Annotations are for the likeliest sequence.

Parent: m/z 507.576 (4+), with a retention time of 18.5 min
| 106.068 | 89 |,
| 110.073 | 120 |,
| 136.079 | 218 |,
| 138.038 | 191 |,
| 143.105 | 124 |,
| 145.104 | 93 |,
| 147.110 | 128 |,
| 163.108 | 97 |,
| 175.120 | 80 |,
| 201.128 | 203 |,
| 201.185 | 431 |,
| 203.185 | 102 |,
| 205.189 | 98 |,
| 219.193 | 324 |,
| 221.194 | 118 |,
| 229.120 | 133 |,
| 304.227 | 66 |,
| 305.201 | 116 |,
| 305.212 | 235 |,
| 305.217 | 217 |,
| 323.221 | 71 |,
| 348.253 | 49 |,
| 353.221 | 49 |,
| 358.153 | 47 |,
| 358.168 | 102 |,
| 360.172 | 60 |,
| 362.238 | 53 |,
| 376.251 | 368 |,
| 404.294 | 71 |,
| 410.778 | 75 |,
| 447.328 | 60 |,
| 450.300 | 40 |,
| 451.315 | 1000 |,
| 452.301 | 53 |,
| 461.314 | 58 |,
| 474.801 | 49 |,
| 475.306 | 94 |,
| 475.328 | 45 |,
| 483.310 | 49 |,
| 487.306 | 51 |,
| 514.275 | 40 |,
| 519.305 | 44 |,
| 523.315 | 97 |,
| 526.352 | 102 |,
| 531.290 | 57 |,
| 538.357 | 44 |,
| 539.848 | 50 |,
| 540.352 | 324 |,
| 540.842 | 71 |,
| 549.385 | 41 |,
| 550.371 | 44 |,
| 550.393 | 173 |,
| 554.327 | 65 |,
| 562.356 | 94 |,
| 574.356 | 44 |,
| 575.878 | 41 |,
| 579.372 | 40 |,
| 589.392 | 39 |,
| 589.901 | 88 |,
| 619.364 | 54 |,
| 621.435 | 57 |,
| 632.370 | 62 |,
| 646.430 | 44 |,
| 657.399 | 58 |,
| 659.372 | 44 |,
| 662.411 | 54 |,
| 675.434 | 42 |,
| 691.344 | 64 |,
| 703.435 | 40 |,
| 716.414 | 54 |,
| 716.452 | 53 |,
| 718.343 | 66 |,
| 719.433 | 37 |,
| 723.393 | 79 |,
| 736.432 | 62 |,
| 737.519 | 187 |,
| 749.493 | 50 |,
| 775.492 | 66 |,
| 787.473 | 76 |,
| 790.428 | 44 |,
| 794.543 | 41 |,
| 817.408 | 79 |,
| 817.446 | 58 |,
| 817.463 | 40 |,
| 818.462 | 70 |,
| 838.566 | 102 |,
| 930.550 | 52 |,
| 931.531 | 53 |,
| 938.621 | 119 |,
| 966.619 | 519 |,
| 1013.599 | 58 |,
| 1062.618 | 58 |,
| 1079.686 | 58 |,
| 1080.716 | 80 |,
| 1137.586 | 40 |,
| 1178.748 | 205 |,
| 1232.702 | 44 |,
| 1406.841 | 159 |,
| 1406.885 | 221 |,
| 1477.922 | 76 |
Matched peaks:
y1 +K[iTRAQ8plex]	451.315
y2 +V	550.393
y3 +A	621.435
y6²⁺ +VLD	474.801
b1 +[iTRAQ8plex]-K[iTRAQ8plex]	737.519
b2 +T	838.566
b3 +Q	966.619
b4 +L	1079.686
b4²⁺	540.352
b5 +V	1178.748
b5²⁺	589.901
b6²⁺ +L	646.430
b7 +D	1406.885
b8 +A	1477.922
y4-NH3	719.433
b2-H2O²⁺	410.778
b3-NH3²⁺	475.306
a3	938.621
cleaved tag	305.212
Call: [iTRAQ8plex]-K[iTRAQ8plex]TQLVLDAVK[iTRAQ8plex] 0.65; alternatively [iTRAQ8plex]-K[iTRAQ8plex]TQLVIDAVK[iTRAQ8plex] 0.15; alternatively [iTRAQ8plex]-K[iTRAQ8plex]TQIVLDAVK[iTRAQ8plex] 0.15
Neutral mass: 2026.275 Da

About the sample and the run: Sample source (organism): Arachis hypogaea. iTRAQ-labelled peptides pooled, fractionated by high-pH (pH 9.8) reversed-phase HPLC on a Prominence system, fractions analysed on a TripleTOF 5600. The sample: run type: fraction series; material: shell; extract: high-pH reversed-phase peptide fraction; itraq channels: mixed treatment conditions. The sample was digested using trypsin. Which instrument? TripleTOF 5600.